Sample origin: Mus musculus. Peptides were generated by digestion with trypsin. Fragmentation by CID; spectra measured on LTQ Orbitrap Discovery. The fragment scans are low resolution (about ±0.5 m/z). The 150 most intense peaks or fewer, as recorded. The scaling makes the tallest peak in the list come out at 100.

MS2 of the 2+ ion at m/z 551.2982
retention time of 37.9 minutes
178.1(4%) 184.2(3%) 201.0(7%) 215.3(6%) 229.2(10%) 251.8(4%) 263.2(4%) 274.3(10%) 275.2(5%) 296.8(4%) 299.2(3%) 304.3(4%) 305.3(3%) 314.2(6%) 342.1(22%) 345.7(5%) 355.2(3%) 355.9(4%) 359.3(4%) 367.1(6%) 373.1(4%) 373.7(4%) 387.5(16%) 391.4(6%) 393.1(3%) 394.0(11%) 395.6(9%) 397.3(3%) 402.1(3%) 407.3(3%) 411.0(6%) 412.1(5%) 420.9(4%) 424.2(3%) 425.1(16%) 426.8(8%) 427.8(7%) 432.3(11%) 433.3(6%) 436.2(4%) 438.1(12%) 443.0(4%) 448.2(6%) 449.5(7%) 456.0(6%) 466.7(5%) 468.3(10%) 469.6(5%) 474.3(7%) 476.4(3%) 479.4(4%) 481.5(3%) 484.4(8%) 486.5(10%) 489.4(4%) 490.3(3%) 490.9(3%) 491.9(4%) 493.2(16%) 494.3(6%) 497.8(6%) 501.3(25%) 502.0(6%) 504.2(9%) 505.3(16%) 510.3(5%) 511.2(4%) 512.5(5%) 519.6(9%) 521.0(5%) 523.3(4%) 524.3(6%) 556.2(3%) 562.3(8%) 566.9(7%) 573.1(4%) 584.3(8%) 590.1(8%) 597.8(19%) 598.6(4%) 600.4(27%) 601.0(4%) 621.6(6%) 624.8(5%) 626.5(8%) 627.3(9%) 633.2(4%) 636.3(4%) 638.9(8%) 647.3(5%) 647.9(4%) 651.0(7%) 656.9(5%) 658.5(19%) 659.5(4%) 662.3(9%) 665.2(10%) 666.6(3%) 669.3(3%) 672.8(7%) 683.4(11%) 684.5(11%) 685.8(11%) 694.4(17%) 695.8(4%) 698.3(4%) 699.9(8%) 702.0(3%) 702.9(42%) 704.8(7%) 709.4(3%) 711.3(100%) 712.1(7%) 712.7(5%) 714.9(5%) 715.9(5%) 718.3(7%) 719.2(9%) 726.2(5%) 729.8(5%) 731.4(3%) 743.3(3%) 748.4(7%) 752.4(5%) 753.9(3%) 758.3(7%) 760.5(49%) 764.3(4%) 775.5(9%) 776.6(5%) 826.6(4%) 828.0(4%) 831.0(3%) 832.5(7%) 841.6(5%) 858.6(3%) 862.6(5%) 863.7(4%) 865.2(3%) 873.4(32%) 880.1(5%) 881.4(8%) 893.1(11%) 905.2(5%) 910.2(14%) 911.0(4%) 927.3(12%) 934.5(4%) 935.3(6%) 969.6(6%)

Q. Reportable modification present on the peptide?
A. Yes, as follows: carbamidomethylation on the N-terminus and carbamidomethylation on C4.

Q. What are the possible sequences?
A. (+57.02)-GNLC(+57.02)VNLVR (85%) / something unlisted (15%)

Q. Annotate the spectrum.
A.
- 274.3: y2
- 387.5: y3
- 501.3: y4
- 600.4: y5
- 760.5: y6
- 873.4: y7
- 229.2: b2
- 342.1: b3
- 927.3: b8

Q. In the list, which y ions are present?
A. y2, y3, y4, y5, y6 and y7.